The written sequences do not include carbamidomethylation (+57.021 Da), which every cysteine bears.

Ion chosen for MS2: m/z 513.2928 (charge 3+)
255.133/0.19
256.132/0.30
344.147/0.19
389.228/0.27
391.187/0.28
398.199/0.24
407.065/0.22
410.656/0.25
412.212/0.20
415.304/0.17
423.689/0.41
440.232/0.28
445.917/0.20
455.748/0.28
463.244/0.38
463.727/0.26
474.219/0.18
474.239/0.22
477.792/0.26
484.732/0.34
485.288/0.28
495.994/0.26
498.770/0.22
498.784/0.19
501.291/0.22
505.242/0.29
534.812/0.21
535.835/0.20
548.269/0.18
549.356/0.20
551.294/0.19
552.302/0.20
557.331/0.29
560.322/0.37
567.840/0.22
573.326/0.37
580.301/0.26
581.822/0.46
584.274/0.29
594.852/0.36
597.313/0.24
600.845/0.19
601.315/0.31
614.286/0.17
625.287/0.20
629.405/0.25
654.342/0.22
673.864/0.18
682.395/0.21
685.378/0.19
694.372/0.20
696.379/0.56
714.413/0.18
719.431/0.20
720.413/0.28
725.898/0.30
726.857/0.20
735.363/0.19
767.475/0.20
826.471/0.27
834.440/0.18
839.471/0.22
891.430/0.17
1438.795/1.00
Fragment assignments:
- y6, 696.379
- y12, 1438.795
- b5, 601.315
- b6 +L, 714.413
- a5, 573.326
Ranking:
- VNHHLLKGVYMVK [90%]
Modified residues: none; Monoisotopic mass: 1536.8599 Da; Error: -2.2 ppm; Matched intensity: 15%; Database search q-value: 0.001; Order not shown by the fragments: N2-L5, G8-K13

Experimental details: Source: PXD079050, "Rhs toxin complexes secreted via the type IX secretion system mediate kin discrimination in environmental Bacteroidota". Taxon: Chryseobacterium nematophagum. Sample details: material: culture supernatant (secreted proteins); genotype: wild type; time: overnight culture; extract: TCA precipitation. Proteins were subjected to digestion with trypsin. Spectrometer: timsTOF HT.